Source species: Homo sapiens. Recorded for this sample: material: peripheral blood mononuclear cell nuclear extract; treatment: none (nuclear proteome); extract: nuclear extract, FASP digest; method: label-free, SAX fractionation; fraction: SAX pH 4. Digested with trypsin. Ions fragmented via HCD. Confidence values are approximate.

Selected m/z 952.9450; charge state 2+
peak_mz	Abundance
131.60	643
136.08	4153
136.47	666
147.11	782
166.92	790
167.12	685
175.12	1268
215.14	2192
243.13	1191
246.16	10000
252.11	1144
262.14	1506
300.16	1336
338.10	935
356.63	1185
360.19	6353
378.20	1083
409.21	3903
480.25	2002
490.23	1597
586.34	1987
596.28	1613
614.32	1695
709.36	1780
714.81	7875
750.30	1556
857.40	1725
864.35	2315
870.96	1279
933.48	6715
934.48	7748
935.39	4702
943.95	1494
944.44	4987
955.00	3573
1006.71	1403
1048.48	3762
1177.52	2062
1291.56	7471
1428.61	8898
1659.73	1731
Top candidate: LTYVHNELANMEEDAR
Conf.: secure
Formula: C80H125N23O29S | Theoretical neutral mass: 1903.8734 Da | Share of listed intensity explained: 66% | Cleavages seen: 12 of 15 | Source protein: Dipeptidyl peptidase 8 (DPP8, Q6V1X1) | Residues: 249-264 | Neutral mass: 1903.875 Da | Residues the ladder does not order: L1-T2, M11-E12, E13-D14
Matched peaks:
| m/z | ion |
|---|---|
| 136.08 | immonium Y |
| 175.12 | y1 |
| 215.14 | b2 |
| 243.13 | internal EL |
| 246.16 | y2 |
| 252.11 | internal HN |
| 360.19 | b3-H2O |
| 378.20 | b3 |
| 490.23 | y4 |
| 614.32 | b5 |
| 714.81 | y12^2 |
| 750.30 | y6 |
| 857.40 | b7 |
| 864.35 | y7 |
| 935.39 | y8 |
| 943.95 | precursor-H2O^2 |
| 944.44 | precursor-NH3^2 |
| 1048.48 | y9 |
| 1177.52 | y10 |
| 1291.56 | y11 |
| 1428.61 | y12 |
| 1659.73 | b14 |